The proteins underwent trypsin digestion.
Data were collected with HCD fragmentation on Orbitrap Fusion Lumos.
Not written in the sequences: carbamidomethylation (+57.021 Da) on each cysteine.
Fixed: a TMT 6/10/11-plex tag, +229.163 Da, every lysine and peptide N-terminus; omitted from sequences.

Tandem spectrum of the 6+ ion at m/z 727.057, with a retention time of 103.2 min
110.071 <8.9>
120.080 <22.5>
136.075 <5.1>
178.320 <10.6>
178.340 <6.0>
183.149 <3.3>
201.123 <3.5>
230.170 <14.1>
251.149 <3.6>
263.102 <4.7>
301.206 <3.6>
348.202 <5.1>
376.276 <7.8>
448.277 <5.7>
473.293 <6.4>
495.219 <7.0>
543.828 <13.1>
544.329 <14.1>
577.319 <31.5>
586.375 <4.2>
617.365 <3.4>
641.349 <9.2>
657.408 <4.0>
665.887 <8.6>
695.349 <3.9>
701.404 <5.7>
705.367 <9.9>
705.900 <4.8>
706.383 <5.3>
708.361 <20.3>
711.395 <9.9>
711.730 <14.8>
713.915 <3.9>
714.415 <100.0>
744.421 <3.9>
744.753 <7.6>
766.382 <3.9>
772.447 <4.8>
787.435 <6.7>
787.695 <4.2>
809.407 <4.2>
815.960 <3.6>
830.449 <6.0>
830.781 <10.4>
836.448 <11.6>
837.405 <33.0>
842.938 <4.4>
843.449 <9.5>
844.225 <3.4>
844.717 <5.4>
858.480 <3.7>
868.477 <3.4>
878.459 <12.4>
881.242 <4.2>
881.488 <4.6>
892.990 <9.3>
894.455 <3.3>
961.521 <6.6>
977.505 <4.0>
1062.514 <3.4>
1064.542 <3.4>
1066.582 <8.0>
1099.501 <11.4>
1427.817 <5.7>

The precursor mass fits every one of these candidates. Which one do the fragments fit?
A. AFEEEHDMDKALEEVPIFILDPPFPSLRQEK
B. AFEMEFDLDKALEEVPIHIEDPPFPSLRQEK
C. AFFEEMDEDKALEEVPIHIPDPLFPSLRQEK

Candidate B, AFEMEFDLDKALEEVPIHIEDPPFPSLRQEK. Matched b and y ion counts: 10 for A, 24 for B and 6 for C.

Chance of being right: 0.99
Matched peaks: [(110.071, "imm H"), (120.080, "imm F"), (201.123, "SL internal"), (230.170, "cleaved tag"), (251.149, "IH internal"), (263.102, "FD internal"), (301.206, "b1"), (348.202, "PIH internal"), (376.276, "y1"), (448.277, "b2"), (473.293, "DK internal"), (495.219, "HIED internal"), (543.828, "y7++"), (544.329, "DKA internal"), (577.319, "b3"), (586.375, "LDK internal"), (617.365, "y8++"), (641.349, "y14+++"), (665.887, "y9++"), (701.404, "DLDK internal"), (705.900, "y10-NH3++"), (708.361, "b4"), (711.395, "y16+++"), (711.730, "y16+++ M+1"), (714.415, "y10++"), (744.421, "y17+++"), (744.753, "y17+++ M+1"), (772.447, "y4-NH3"), (787.435, "y18+++"), (809.407, "a5"), (830.449, "y19+++"), (830.781, "y19+++ M+1"), (836.448, "y12++"), (837.405, "b5"), (842.938, "b10++"), (878.459, "b11++"), (892.990, "y13++"), (961.521, "y14++"), (977.505, "b21+++"), (1066.582, "y16++"), (1099.501, "b7"), (1427.817, "y10")]